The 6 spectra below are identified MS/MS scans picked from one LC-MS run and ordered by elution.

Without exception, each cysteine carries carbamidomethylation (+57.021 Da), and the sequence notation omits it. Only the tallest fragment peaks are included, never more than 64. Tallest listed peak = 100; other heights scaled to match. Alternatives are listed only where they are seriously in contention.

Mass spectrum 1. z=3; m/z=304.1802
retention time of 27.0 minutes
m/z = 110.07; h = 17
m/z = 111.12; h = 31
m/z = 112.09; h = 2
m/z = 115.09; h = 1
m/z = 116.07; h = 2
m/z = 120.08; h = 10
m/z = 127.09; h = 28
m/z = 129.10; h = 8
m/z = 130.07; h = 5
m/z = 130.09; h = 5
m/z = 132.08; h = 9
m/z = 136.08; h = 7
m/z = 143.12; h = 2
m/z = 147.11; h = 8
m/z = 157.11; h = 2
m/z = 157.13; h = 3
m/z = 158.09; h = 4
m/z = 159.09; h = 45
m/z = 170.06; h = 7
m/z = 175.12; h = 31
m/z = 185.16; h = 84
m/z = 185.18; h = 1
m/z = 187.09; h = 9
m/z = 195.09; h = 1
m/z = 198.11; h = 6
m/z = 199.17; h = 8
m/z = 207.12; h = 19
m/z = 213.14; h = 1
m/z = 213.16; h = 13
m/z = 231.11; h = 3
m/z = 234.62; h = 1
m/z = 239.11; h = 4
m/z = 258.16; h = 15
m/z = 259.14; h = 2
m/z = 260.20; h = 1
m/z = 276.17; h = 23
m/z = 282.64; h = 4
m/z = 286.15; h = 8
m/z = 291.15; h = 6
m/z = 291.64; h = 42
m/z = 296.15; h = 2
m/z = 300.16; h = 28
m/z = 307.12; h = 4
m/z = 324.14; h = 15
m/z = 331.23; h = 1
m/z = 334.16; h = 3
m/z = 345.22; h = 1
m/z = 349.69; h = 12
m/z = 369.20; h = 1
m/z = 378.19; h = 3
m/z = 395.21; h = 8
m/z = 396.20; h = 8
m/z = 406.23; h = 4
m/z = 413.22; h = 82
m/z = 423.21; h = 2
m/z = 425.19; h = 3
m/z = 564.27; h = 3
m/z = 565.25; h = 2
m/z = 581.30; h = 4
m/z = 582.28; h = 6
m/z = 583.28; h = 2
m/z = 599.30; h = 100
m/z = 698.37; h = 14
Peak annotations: imm H (110.07) | imm R-NH3 (112.09) | y1-H2O (157.11) | y1-NH3 (158.09) | imm W (159.09) | y1 (175.12) | a2 (185.16) | y3-H2O^2 (198.11) | y3^2 (207.12) | b2 (213.16) | internal HT (239.11) | internal VW-CO (258.16) | y2-NH3 (259.14) | y2 (276.17) | internal VW (286.15) | y4-H2O^2 (291.15) | y4-NH3^2 (291.64) | internal WH-CO (296.15) | y4^2 (300.16) | internal WH (324.14) | y5^2 (349.69) | y3-H2O (395.21) | y3-NH3 (396.20) | y6^2 (406.23) | y3 (413.22) | internal VWH (423.21) | internal WHT (425.19) | y4-H2O (581.30) | y4-NH3 (582.28) | y4 (599.30) | y5 (698.37)
Sequence: VLVWHTR
Estimated confidence: 0.99
Matched intensity: 77%
Order not fixed by the main ion series: none

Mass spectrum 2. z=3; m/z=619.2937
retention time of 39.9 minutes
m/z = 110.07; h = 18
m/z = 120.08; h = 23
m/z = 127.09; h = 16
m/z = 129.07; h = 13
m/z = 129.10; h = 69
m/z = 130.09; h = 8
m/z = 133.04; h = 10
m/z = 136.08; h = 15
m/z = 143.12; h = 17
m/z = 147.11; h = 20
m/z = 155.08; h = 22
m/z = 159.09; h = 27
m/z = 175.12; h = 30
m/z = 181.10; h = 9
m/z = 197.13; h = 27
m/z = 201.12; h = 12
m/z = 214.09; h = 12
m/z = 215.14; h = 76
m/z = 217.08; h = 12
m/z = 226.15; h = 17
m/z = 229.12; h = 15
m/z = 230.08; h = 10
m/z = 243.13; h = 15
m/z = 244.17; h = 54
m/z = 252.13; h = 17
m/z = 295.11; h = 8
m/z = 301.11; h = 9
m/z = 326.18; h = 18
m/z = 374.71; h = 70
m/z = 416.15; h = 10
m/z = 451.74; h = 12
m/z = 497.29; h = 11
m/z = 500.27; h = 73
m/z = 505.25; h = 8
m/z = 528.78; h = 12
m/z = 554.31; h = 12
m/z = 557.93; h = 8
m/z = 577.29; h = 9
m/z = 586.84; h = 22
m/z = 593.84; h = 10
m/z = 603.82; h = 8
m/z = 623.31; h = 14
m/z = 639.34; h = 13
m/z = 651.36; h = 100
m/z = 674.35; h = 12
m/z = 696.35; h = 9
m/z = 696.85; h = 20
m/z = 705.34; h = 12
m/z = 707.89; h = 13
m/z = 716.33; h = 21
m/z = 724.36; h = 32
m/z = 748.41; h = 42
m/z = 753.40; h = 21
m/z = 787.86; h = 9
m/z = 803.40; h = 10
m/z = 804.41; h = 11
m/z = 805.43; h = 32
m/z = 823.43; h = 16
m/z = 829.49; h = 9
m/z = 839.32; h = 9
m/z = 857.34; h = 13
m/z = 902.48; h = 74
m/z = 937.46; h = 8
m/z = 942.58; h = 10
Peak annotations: y1 (175.12) | internal GPP (252.13) | b3 (301.11) | y7^2 (326.18) | y8^2 (374.71) | y10^2 (451.74) | y5 (497.29) | y11^2 (500.27) | y12^2 (528.78) | y6 (554.31) | y7 (651.36) | y8 (748.41) | y9 (805.43) | b10-H2O (839.32) | b10 (857.34) | y10 (902.48)
Sequence: GDQGQDGAAGPPGPPGPPGAR
Estimated confidence: 0.99
Matched intensity: 39%
Protein match: Collagen alpha-1(XXIII) chain (COL23A1, Q86Y22)
Location: 175-195
Order not fixed by the main ion series: G1-Q3, G4-A9, P17-A20

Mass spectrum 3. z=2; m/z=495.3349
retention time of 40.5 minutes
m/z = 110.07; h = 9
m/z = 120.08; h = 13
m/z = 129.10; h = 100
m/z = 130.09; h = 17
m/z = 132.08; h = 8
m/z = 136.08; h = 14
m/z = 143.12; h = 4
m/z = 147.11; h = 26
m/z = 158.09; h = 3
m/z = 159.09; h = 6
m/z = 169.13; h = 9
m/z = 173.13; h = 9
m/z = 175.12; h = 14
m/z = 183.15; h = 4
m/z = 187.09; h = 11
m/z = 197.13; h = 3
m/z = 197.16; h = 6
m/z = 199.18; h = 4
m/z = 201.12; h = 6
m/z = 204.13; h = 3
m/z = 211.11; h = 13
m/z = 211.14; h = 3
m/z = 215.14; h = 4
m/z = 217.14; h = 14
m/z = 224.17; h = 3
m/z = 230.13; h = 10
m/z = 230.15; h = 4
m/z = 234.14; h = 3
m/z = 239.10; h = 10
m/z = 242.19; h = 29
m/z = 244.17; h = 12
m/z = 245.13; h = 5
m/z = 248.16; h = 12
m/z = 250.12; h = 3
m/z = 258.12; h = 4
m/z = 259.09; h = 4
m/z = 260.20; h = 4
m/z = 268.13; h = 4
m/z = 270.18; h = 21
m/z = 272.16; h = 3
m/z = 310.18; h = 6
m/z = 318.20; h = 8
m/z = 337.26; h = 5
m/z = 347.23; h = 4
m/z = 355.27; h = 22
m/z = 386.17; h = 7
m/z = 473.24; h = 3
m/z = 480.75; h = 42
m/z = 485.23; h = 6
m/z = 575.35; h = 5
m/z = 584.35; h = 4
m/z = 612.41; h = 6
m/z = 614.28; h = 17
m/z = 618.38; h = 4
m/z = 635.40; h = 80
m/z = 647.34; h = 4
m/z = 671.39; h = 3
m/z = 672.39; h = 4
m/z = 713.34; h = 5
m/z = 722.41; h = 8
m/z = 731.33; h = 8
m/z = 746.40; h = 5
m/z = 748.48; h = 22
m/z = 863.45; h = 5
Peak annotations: imm H (110.07) | y1-NH3 (158.09) | y1 (175.12) | b2-H2O (224.17) | b2 (242.19) | y5^2 (318.20) | b3-H2O (337.26) | b3 (355.27) | y5-NH3 (618.38) | y5 (635.40) | y6 (748.48)
Sequence: LKIPLIHR
Estimated confidence: 0.90
Matched intensity: 28%
Protein match: Lysosomal acid glucosylceramidase (GBA1, P04062)
Location: 195-202
Order not fixed by the main ion series: L1-K2, P4-H7

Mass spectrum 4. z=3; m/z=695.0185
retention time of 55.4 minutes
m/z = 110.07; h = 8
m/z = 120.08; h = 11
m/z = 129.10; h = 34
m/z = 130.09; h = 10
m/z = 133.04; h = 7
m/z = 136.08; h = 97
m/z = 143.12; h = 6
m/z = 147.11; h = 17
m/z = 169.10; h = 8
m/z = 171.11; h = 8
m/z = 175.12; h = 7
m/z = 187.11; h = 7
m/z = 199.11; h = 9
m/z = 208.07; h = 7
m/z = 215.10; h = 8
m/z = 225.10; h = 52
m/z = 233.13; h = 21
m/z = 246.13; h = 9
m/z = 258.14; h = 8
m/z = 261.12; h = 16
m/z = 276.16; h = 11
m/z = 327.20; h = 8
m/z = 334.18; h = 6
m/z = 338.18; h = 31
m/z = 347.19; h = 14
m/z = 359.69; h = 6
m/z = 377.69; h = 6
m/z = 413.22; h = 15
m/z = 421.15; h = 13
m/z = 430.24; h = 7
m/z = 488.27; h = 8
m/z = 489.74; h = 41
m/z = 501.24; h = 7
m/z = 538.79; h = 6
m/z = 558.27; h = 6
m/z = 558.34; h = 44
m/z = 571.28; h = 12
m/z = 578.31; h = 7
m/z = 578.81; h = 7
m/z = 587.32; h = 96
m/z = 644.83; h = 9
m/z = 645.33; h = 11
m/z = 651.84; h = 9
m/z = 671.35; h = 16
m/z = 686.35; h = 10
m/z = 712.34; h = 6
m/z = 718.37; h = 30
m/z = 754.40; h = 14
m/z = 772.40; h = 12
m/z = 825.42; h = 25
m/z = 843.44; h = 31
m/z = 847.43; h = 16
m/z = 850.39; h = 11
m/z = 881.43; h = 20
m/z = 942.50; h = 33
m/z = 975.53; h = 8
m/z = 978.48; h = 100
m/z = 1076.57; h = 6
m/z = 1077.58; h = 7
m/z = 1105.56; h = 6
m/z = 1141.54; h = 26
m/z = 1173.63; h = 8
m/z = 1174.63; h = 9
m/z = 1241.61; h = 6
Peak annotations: imm H (110.07) | y1-H2O (129.10) | y1-NH3 (130.09) | imm C(cam) (133.04) | imm Y (136.08) | internal GI-CO (143.12) | y1 (147.11) | internal GI (171.11) | internal PT (199.11) | b2 (225.10) | internal YP-CO (233.13) | internal YP (261.12) | internal LYG (334.18) | b3 (338.18) | y6^2 (359.69) | b7-H2O^2 (377.69) | b8-H2O^2 (413.22) | internal PYC (421.15) | y8^2 (489.74) | b4 (501.24) | b5 (558.27) | y5 (558.34) | y9^2 (571.28) | b6 (671.35) | y6 (718.37) | b7 (772.40) | b8-H2O (825.42) | b8 (843.44) | y7 (881.43) | b9 (942.50) | y8 (978.48) | a10 (1077.58) | b10 (1105.56) | y9 (1141.54)
Sequence: SHLYGITAVYPYCPTGRK
Estimated confidence: 0.99
Matched intensity: 69%
Protein match: Nidogen-2 (NID2, Q14112)
Location: 1358-1375
Order not fixed by the main ion series: S1-H2, P14-R17

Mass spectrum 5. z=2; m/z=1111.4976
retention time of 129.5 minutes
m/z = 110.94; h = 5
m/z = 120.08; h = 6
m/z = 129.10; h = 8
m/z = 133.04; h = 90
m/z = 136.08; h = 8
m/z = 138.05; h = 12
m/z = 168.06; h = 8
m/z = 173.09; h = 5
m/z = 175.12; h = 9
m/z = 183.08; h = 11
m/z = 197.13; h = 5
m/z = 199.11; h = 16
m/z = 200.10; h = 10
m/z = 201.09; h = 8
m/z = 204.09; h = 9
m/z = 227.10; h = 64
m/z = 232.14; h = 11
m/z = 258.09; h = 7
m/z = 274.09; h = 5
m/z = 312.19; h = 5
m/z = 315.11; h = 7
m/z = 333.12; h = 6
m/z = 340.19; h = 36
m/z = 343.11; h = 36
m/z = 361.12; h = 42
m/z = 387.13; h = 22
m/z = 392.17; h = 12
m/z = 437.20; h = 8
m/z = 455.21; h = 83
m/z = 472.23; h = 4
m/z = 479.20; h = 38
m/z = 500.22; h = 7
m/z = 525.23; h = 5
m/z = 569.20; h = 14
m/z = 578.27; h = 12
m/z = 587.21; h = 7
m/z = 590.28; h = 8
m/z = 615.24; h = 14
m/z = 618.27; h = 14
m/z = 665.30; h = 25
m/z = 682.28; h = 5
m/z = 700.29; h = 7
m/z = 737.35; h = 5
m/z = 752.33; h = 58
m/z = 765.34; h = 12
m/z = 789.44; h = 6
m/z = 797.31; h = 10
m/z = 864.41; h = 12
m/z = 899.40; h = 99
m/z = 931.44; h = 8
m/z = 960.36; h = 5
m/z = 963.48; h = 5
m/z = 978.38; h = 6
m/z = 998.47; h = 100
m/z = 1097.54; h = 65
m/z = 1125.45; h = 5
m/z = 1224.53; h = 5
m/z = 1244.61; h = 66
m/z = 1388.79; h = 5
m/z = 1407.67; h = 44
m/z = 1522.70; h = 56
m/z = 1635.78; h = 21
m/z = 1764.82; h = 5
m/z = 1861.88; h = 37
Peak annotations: imm F (120.08) | imm C(cam) (133.04) | imm Y (136.08) | a2 (173.09) | y1 (175.12) | b2-H2O (183.08) | internal PE-CO (199.11) | b2 (201.09) | internal PE (227.10) | y2 (232.14) | internal CP (258.09) | a3 (333.12) | internal PEL (340.19) | b3-H2O (343.11) | b3 (361.12) | internal CPE (387.13) | y3 (392.17) | internal PELD (455.21) | y4 (479.20) | internal CPEL (500.22) | internal DYFV (525.23) | b5-H2O (569.20) | y5 (578.27) | b5 (587.21) | internal PELDY (618.27) | y6 (665.30) | b6-H2O (682.28) | b6 (700.29) | y7 (752.33) | internal PELDYF (765.34) | b7-H2O (797.31) | y8 (899.40) | y16^2 (931.44) | b8 (978.38) | y9 (998.47) | y10 (1097.54) | b9 (1125.45) | b10 (1224.53) | y11 (1244.61) | y12 (1407.67) | y13 (1522.70) | y14 (1635.78) | y15 (1764.82) | y16 (1861.88)
Sequence: EACPELDYFVVFSSVSCGR
Estimated confidence: 0.99
Matched intensity: 89%
Protein match: Fatty acid synthase (FASN, P49327)
Location: 2008-2026
Order not fixed by the main ion series: E1-A2

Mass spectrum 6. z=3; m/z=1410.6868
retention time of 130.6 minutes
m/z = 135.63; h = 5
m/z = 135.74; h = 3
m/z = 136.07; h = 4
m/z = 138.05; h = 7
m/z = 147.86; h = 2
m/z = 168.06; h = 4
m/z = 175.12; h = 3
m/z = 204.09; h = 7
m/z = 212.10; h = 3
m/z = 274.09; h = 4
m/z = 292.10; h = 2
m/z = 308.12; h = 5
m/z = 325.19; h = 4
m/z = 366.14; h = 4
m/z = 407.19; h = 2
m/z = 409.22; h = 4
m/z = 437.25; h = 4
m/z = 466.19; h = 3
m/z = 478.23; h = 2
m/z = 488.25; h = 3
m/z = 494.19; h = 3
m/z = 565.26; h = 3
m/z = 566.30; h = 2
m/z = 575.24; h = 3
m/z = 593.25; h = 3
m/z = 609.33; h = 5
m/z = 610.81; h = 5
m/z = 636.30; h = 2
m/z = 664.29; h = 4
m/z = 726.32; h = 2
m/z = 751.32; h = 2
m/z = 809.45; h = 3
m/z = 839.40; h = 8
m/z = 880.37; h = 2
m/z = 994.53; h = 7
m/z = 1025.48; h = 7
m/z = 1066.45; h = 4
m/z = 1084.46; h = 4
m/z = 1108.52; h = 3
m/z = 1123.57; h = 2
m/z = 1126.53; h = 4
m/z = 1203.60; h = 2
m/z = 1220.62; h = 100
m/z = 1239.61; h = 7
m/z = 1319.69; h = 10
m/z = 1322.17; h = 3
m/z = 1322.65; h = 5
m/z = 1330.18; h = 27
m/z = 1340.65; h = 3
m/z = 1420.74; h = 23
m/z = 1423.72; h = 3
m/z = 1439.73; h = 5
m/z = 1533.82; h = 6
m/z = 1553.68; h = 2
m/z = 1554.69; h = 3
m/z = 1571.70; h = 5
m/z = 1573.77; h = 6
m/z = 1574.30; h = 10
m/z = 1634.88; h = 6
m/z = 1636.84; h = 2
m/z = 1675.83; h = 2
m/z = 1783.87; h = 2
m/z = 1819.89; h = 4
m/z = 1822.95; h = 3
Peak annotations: imm Y (136.07) | y1 (175.12) | internal PN (212.10) | internal SGY (308.12) | internal PNL (325.19) | internal SGYV (407.19) | y3 (409.22) | internal PPNK (437.25) | a5 (466.19) | internal PNLY (488.25) | b5 (494.19) | a6 (565.26) | b6-H2O (575.24) | b6 (593.25) | y5 (609.33) | y11^2 (610.81) | a7 (636.30) | b7 (664.29) | internal PPNKEC (726.32) | b8 (751.32) | y7 (809.45) | b9 (880.37) | y9 (994.53) | b11-H2O (1066.45) | b11 (1084.46) | y10 (1123.57) | y11-NH3 (1203.60) | y11 (1220.62) | y12 (1319.69) | y23^2 (1330.18) | y13 (1420.74) | y14 (1533.82) | b15-H2O (1553.68) | b15-NH3 (1554.69) | b15 (1571.70) | y27^2 (1573.77) | y15 (1634.88) | y29^2 (1675.83) | y31^2 (1783.87)
Sequence: GESGYVASEGFPNLYPPNKECIWTITVPEGQTVSLSFR
Estimated confidence: 0.90
Matched intensity: 72%
Protein match: Procollagen C-endopeptidase enhancer 1 (PCOLCE, Q15113)
Location: 43-80
Order not fixed by the main ion series: G1-Y5, G10-F11, P12-Y15, P16-W23, G30-Q31, T32-V33, S34-L35, S36-F37

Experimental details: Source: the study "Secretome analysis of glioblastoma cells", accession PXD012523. Species: Homo sapiens. Experimental condition: strain: LN308 glioblastoma cell line; material: conditioned medium (secretome); medium: serum-free DMEM; extract: ethanol-precipitated proteins, tryptic digest. Proteins were cut into peptides with trypsin. The instrument in this experiment was Q Exactive; ions were fragmented by HCD.